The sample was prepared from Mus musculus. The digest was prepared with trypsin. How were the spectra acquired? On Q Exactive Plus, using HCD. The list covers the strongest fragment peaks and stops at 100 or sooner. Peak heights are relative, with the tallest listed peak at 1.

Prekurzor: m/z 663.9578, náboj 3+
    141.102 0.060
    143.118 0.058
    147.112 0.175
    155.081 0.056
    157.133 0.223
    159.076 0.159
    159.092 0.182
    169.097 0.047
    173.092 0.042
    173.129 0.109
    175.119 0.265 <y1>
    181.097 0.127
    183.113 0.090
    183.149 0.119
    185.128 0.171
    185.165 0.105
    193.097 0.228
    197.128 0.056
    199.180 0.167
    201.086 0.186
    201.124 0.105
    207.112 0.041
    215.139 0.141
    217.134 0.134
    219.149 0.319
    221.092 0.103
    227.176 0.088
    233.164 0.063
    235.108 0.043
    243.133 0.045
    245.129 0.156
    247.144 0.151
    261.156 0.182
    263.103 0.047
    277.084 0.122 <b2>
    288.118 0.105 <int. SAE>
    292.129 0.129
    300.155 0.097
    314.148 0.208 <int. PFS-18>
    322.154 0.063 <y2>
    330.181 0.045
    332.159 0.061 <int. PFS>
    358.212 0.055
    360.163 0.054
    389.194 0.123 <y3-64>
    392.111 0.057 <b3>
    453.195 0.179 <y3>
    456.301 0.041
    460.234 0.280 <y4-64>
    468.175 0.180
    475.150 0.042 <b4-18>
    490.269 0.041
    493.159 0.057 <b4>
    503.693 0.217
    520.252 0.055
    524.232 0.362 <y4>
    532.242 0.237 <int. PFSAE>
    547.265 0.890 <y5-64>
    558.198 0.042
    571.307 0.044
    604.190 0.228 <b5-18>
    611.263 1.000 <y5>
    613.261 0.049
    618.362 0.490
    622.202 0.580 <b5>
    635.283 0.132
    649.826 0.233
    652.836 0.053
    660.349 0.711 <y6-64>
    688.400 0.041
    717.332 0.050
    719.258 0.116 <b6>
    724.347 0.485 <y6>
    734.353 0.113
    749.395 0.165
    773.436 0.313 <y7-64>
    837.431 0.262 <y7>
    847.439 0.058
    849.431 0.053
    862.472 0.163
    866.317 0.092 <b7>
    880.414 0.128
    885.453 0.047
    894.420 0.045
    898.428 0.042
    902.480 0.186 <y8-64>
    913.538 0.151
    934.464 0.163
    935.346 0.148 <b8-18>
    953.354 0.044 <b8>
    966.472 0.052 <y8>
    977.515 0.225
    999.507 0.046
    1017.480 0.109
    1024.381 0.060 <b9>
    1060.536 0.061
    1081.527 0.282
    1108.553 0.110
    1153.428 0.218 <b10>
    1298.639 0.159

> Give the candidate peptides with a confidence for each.
M[Oxidation]EDTEPFSAELLSAMM[Oxidation]R
Estimated probability: 95%
Probably co-isolated: GYMDLMPFINK [z=2] - y1 147.112, b2 221.092, y2 261.156, y5 618.362, y6 749.395, y8 977.515, y9 1108.553